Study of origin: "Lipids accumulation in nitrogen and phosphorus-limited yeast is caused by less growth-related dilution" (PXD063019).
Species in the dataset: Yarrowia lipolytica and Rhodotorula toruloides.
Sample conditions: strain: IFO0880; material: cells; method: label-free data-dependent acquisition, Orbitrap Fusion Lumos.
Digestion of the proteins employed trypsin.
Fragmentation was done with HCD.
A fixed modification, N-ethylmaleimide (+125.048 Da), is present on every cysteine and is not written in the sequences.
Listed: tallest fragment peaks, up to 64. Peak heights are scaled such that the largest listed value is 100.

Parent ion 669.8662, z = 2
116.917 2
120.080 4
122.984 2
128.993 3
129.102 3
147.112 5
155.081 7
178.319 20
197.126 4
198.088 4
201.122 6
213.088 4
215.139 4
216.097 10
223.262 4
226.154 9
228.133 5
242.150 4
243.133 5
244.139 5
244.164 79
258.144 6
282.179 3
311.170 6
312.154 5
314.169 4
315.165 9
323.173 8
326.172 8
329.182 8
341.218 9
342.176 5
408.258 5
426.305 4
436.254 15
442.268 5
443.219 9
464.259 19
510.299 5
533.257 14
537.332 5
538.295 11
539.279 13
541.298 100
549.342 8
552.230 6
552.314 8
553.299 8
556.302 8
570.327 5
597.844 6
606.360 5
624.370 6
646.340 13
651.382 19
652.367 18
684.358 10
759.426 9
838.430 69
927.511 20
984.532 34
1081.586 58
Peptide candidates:
#1 SGLPGPAIISSDPK, secure, 99%
Elemental formula: C59H99N15O20; Error: -0.9 ppm; Explained intensity: 55%; Bonds covered: 9 of 13; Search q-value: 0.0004; Neutral mass: 1337.718 Da; Order taken from the database: S1-G2, P6-A7, S10-D12
Ions assigned:
541.298	y11^2
244.164	y2
1081.586	y11
984.532	y10
927.511	y9
464.259	y9^2
436.254	PGPAI internal
533.257	y5
646.340	y6
226.154	y2-H2O
759.426	y7
323.173	PGPA internal
549.342	PGPAII internal
155.081	PG internal
258.144	b3
201.122	IS internal
597.844	y12^2
147.112	y1
213.088	DP internal
129.102	y1-H2O
282.179	PAI internal